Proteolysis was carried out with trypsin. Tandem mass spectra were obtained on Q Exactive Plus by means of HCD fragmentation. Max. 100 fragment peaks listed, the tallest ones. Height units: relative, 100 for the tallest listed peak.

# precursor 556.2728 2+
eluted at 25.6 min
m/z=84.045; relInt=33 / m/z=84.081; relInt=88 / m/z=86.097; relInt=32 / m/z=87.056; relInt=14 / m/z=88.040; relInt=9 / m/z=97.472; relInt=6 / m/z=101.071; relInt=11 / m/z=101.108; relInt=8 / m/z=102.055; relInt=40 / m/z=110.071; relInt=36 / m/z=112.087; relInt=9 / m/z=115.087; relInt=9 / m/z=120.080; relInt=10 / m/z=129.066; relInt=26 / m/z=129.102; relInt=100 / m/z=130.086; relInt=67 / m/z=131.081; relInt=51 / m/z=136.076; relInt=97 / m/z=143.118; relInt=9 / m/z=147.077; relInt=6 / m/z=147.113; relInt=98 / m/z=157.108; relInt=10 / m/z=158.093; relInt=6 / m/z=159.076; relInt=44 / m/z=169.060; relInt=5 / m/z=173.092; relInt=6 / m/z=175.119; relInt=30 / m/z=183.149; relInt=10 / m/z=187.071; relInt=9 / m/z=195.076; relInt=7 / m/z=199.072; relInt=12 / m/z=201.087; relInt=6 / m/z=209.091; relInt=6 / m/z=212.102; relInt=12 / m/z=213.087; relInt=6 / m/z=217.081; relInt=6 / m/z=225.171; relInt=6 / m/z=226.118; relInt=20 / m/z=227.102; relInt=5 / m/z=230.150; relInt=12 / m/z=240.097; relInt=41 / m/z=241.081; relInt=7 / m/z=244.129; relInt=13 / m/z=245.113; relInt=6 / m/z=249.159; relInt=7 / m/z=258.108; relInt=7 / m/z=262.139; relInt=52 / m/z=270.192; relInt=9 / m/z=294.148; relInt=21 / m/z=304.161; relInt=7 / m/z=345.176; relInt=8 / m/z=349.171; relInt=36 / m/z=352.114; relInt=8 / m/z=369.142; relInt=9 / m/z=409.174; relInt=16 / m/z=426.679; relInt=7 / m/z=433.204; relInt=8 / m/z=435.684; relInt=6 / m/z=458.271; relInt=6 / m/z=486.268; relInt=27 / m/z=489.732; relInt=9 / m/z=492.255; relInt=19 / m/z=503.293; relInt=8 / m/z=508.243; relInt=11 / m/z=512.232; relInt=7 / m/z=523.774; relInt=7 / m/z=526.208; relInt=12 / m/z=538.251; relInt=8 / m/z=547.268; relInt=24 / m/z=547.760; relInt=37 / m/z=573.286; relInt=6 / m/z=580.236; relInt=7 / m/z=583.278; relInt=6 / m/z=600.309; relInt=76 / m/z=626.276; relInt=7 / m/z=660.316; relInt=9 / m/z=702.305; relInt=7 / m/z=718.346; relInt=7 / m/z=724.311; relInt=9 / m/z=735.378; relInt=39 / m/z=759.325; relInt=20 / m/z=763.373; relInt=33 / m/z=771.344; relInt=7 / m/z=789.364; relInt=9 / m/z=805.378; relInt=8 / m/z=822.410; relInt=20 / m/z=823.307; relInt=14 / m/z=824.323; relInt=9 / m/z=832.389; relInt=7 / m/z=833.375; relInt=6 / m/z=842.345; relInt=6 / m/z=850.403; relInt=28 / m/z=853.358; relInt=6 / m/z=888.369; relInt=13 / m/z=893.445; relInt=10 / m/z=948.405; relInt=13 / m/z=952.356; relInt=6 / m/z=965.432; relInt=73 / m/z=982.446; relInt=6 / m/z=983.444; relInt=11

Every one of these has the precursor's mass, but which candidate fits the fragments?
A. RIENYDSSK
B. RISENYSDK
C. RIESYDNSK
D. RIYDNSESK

B
Looking at matched b and y ions, we get 4 for A, 12 for B, 6 for C and 4 for D.

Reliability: firm, 99%
Ions assigned:
m/z 147.113: y1
m/z 262.139: y2
m/z 349.171: y3
m/z 512.232: y4
m/z 626.276: y5
m/z 842.345: y7
m/z 270.192: b2
m/z 486.268: b4
m/z 600.309: b5
m/z 763.373: b6
m/z 850.403: b7
m/z 965.432: b8
m/z 129.102: y1-18
m/z 130.086: y1-17
m/z 244.129: y2-18
m/z 245.113: y2-17
m/z 583.278: b5-17
m/z 832.389: b7-18
m/z 833.375: b7-17
m/z 948.405: b8-17
m/z 458.271: a4
m/z 735.378: a6
m/z 822.410: a7
m/z 547.268: precursor-18^2
m/z 547.760: precursor-17^2
m/z 199.072: int SE-18
m/z 217.081: int SE
m/z 84.045: E-18 immonium
m/z 84.081: K-17 immonium
m/z 86.097: L/I immonium
m/z 87.056: N immonium
m/z 88.040: D immonium
m/z 101.108: K immonium
m/z 102.055: E immonium
m/z 112.087: R-17 immonium
m/z 136.076: Y immonium